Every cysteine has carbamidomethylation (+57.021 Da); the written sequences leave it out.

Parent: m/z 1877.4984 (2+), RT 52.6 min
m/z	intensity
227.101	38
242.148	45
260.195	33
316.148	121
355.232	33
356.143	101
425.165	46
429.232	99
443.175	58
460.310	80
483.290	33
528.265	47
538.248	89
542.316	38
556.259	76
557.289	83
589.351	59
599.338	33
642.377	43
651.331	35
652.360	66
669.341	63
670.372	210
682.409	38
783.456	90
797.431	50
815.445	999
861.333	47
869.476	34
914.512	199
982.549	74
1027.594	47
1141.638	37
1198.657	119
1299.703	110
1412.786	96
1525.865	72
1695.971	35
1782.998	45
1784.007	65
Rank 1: SDIILGALQANESANYPTISGIILTGNIVPEESILK (99%)
Mods: none; Elemental formula: C167H277N41O56; Mass error: -7.1 ppm; Matched intensity: 88%; Bonds covered: 20 of 35; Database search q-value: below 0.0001; Protein: Phosphate acetyltransferase (Fjoh_3529, A5FE25)
Annotated peaks:
- 227.101: int. PE
- 242.148: int. LQ
- 260.195: y2
- 316.148: b3
- 355.232: int. ILGA
- 356.143: int. PEE
- 429.232: b4
- 443.175: int. PEES
- 460.310: y4
- 542.316: b5
- 556.259: int. PEESI
- 589.351: y5
- 599.338: b6
- 642.377: a7
- 652.360: b7-H2O
- 669.341: int. PEESIL
- 670.372: b7
- 783.456: b8
- 797.431: y7-H2O
- 815.445: y7
- 914.512: y8
- 982.549: b10
- 1027.594: y9
- 1141.638: y10
- 1198.657: y11
- 1299.703: y12
- 1412.786: y13
- 1525.865: y14
- 1695.971: y16
- 1782.998: y17
- 1784.007: y17 isotope

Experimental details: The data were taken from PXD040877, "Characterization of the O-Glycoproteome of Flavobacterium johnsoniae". Sample species: Flavobacterium johnsoniae UW101. Recorded for this sample: strain: UW101; material: soluble fraction; extract: SDS-PAGE gel bands, trypsin digest. Protein digestion was performed with trypsin. MS used: Orbitrap Fusion Lumos.